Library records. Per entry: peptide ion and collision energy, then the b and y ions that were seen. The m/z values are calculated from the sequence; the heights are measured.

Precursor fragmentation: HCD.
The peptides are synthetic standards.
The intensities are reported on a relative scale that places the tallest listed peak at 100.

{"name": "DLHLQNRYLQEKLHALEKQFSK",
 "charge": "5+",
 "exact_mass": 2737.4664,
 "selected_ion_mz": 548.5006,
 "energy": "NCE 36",
 "mass_to_charge": [147.113,191.110,229.118,234.145,240.134,255.140,319.187,347.514,363.201,366.177,381.213,383.708,400.896,439.236,440.250,443.594,475.769,479.261,486.609,509.272,520.767,529.295,544.298,551.302,566.989,577.309,596.988,600.840,607.320,620.667,621.344,637.367,641.339,658.362,664.888,701.376,705.860,711.392,729.409,744.075,754.078,766.409,769.907,791.773,793.438,826.449,879.493,950.531,1051.561],
 "relInt": [72,2,19,61,47,9,16,1,24,100,61,6,11,16,15,6,27,14,1,36,22,9,58,7,3,24,30,26,6,34,27,24,18,15,7,15,9,12,8,5,17,21,4,8,3,3,9,11,2],
 "label": ["y1","y3²⁺","b2","y2","b4²⁺","y4²⁺","y5²⁺","b8³⁺","y9³⁺","b3","y3","y6²⁺","y10³⁺","b7²⁺","y7²⁺","y11³⁺","y8²⁺","b4","y12³⁺","y4","b8²⁺","y13³⁺","y9²⁺","b13³⁺","y14³⁺","b9²⁺","b14³⁺","y10²⁺","b5","b15³⁺","y15³⁺","y5","b10²⁺","b16³⁺","y11²⁺","b17³⁺","b11²⁺","y17³⁺","y12²⁺","b18³⁺","y18³⁺","y6","b12²⁺","y19³⁺","y13²⁺","b13²⁺","y7","y8","b17²⁺"]}

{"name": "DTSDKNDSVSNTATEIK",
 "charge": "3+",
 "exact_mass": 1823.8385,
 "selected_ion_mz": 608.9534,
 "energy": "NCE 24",
 "mass_to_charge": [147.113,217.082,260.197,331.690,388.656,388.711,389.239,419.141,432.173,432.227,481.707,481.761,490.287,525.223,547.236,561.324,582.244,632.768,661.279,662.372,703.860,761.373,776.306,776.415,804.889,863.338,863.447,962.406,962.515,1049.438,1049.547,1163.481],
 "relInt": [9,23,12,2,4,5,3,1,26,15,7,4,17,13,2,37,3,20,2,34,2,4,11,39,39,63,100,28,8,7,1,2],
 "label": ["y1","b2","y2","y6²⁺","b7²⁺","y7²⁺","y3","b4","b8²⁺","y8²⁺","b9²⁺","y9²⁺","y4","b10²⁺","b5","y5","b11²⁺","b12²⁺","b6","y6","y13²⁺","y14²⁺","b7","y7","y15²⁺","b8","y8","b9","y9","b10","y10","b11"]}

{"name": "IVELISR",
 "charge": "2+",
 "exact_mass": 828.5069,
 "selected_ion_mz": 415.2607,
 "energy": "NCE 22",
 "mass_to_charge": [175.119,213.160,262.151,342.202,358.719,375.235,455.286,488.319,617.362,716.430],
 "relInt": [1,33,5,7,3,9,2,16,100,19],
 "label": ["y1","b2","y2","b3","y6²⁺","y3","b4","y4","y5","y6"]}

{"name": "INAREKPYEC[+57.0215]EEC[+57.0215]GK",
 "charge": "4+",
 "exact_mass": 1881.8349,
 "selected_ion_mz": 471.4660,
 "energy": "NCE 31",
 "mass_to_charge": [147.113,182.586,204.134,228.134,364.165,391.644,421.205,486.767,493.208,551.288,552.577,579.584,584.315,586.223,590.591,622.250,631.303,650.271,695.825,712.410,760.346,782.281,911.323,1074.387,1171.439],
 "relInt": [13,1,23,5,40,2,2,3,29,11,13,5,3,12,100,16,9,12,5,4,2,15,8,3,1],
 "label": ["y1","y3²⁺","y2","b2","y3","y6²⁺","b10³⁺","b8²⁺","y4","b9²⁺","y13³⁺","b14³⁺","b5","y9²⁺","y14³⁺","y5","b10²⁺","y10²⁺","b11²⁺","b6","b12²⁺","y6","y7","y8","y9"]}

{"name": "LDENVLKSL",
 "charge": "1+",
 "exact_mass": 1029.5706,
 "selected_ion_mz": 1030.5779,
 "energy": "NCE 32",
 "mass_to_charge": [229.118,347.229,358.161,460.313,472.204,559.381,571.272,684.356,802.467,812.451,899.483,917.494],
 "relInt": [15,39,18,24,60,6,100,25,8,4,28,6],
 "label": ["b2","y3","b3","y4","b4","y5","b5","b6","y7","b7","b8","y8"]}

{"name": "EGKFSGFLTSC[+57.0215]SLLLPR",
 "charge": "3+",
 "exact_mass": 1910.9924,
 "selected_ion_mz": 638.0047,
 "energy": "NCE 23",
 "mass_to_charge": [175.119,272.172,306.216,315.166,349.732,377.182,385.256,429.747,433.724,462.235,473.263,484.248,498.340,523.787,527.764,549.267,580.329,606.288,607.779,611.424,651.295,698.456,707.837,753.357,764.379,820.921,858.487,866.441,945.519,967.488,1046.566,1054.520,1159.650,1214.551,1301.583],
 "relInt": [5,94,3,3,2,2,92,19,10,4,17,19,100,20,5,4,6,6,7,38,8,71,12,28,17,8,47,31,49,13,25,6,2,3,3],
 "label": ["y1","y2","y5²⁺","b3","y6²⁺","b7²⁺","y3","y7²⁺","b8²⁺","b4","y8²⁺","b9²⁺","y4","y9²⁺","b10²⁺","b5","y10²⁺","b6","b11²⁺","y5","b12²⁺","y6","b13²⁺","b7","b14²⁺","b15²⁺","y7","b8","y8","b9","y9","b10","y10","b11","b12"]}

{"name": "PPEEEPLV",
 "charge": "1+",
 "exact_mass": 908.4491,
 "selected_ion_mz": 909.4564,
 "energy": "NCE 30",
 "mass_to_charge": [195.113,231.170,324.155,328.223,453.198,582.241,679.293,792.377,812.404],
 "relInt": [4,4,18,19,34,100,7,15,11],
 "label": ["b2","y2","b3","y3","b4","b5","b6","b7","y7"]}

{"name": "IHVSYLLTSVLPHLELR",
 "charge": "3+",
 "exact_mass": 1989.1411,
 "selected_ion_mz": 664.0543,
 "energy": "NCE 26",
 "mass_to_charge": [175.119,251.150,288.203,334.198,350.219,382.724,413.745,417.246,437.251,439.266,464.269,488.801,507.785,530.330,532.317,557.319,582.840,600.314,613.861,639.382,667.389,695.924,713.398,730.917,764.441,777.456,820.972,826.482,851.980,870.506,877.525,927.530,976.594,1014.562,1063.626,1113.630,1164.674,1226.714,1277.758],
 "relInt": [4,60,11,5,28,31,4,3,5,8,4,2,2,4,5,4,7,3,3,8,6,7,13,2,100,6,23,8,6,38,24,5,8,4,10,3,9,3,3],
 "label": ["y1","b2","y2","y5²⁺","b3","y6²⁺","b7²⁺","y3","b4","y7²⁺","b8²⁺","y8²⁺","b9²⁺","y4","y9²⁺","b10²⁺","y10²⁺","b5","b11²⁺","y11²⁺","y5","y12²⁺","b6","b13²⁺","y6","y13²⁺","y14²⁺","b7","b15²⁺","y15²⁺","y7","b8","y8","b9","y9","b10","y10","b11","y11"]}

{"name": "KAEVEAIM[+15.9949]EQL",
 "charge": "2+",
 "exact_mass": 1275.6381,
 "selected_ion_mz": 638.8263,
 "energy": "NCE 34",
 "mass_to_charge": [132.102,200.139,260.160,314.669,329.182,371.211,389.203,428.250,444.728,509.250,536.238,557.293,573.279,628.330,741.414,888.450,1017.492,1145.551,1148.550],
 "relInt": [28,10,20,4,18,12,5,22,20,4,6,25,17,68,100,26,16,6,51],
 "label": ["y1","b2","y2","b6²⁺","b3","b7²⁺","y3","b4","b8²⁺","b9²⁺","y4","b5","b10²⁺","b6","b7","b8","b9","b10","y10"]}

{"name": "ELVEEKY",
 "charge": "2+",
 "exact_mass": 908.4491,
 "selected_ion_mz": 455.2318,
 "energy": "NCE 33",
 "mass_to_charge": [182.081,243.134,310.176,334.169,342.202,439.219,568.261,667.330,780.414],
 "relInt": [39,36,100,10,3,56,79,68,3],
 "label": ["y1","b2","y2","y5²⁺","b3","y3","y4","y5","y6"]}

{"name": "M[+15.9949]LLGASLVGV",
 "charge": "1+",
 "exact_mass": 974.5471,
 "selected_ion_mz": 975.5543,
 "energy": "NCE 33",
 "mass_to_charge": [261.127,274.176,374.211,431.232,502.269,589.301,702.385,801.454],
 "relInt": [93,9,100,27,34,37,15,5],
 "label": ["b2","y3","b3","b4","b5","b6","b7","b8"]}

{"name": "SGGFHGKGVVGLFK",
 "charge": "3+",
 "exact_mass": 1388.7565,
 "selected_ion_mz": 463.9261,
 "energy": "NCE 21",
 "mass_to_charge": [145.061,414.212,452.784,463.746,521.314,563.355,623.359,651.870,719.445],
 "relInt": [25,25,12,25,25,38,100,75,12],
 "label": ["b2","b9²⁺","y9²⁺","b10²⁺","y10²⁺","y5","y12²⁺","y13²⁺","y7"]}

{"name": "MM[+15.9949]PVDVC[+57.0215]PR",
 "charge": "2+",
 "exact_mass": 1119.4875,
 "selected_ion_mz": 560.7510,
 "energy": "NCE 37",
 "mass_to_charge": [175.119,272.172,279.083,421.713,432.202,531.271,646.298,745.366,842.419],
 "relInt": [6,7,8,4,5,41,27,14,100],
 "label": ["y1","y2","b2","y7²⁺","y3","y4","y5","y6","y7"]}

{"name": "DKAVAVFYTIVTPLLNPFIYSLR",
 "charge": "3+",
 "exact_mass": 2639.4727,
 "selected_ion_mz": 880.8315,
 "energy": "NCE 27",
 "mass_to_charge": [175.119,315.166,375.235,414.235,447.740,448.255,485.272,498.263,505.277,538.298,554.805,584.340,604.340,651.382,654.864,666.887,717.411,731.409,798.451,894.472,895.504,995.520,1009.547,1108.604,1122.631,1207.672,1235.715,1308.720,1332.767,1433.815,1518.857,1532.884],
 "relInt": [4,5,7,7,3,25,8,6,7,16,6,26,3,11,10,51,12,11,6,9,100,22,68,27,22,20,9,26,90,20,6,8],
 "label": ["y1","b3","y3","b4","b8²⁺","y7²⁺","b5","b9²⁺","y8²⁺","y4","b10²⁺","b6","b11²⁺","y5","b12²⁺","y11²⁺","y12²⁺","b7","y6","b8","y7","b9","y8","b10","y9","b11","y10","b12","y11","y12","b14","y13"]}